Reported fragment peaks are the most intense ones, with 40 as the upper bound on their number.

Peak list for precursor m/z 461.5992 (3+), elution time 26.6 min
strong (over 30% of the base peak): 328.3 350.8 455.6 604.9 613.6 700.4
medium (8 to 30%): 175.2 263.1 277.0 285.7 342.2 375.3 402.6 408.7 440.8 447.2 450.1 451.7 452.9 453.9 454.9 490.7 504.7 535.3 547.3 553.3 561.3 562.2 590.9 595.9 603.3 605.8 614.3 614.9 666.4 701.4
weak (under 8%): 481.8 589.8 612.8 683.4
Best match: [TMT6plex]-RPSLPC[Nethylmaleimide]ISR (confidence 99%)
Mods: a TMT 6/10/11-plex tag on the N-terminus and N-ethylmaleimide on C6
Elemental formula: C57[13C]4H104N17[15N]O16S
Calculated mass: 1381.7703 Da
Explained intensity: 46%
Backbone bonds with an ion: 6 of 8
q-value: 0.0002
Species: Mus musculus
Peak identities: y1 = 175.2; b3²⁺ = 285.7; y5²⁺ = 350.8; y3 = 375.3; precursor-H2O³⁺ = 455.6; b6²⁺ = 504.7; b7²⁺ = 561.3; y4 = 603.3; b8²⁺ = 604.9; b4 = 683.4; y5 = 700.4; y5 isotope = 701.4

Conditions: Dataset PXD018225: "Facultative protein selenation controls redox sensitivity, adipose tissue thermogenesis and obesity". Species of origin: Mus musculus. The study developed a mass spectrometric method to detect selenium incorporated into proteins in place of sulfur, focusing on thermogenic adipose tissue in mice. It examined facultative selenocysteine incorporation at cysteine sites such as UCP1 C253 and the effect of dietary selenium supplementation. Digestion enzyme: trypsin. For these measurements the instrument was LTQ Orbitrap Velos and fragmentation was done by CID. The fragment scans are low resolution (about ±0.5 m/z).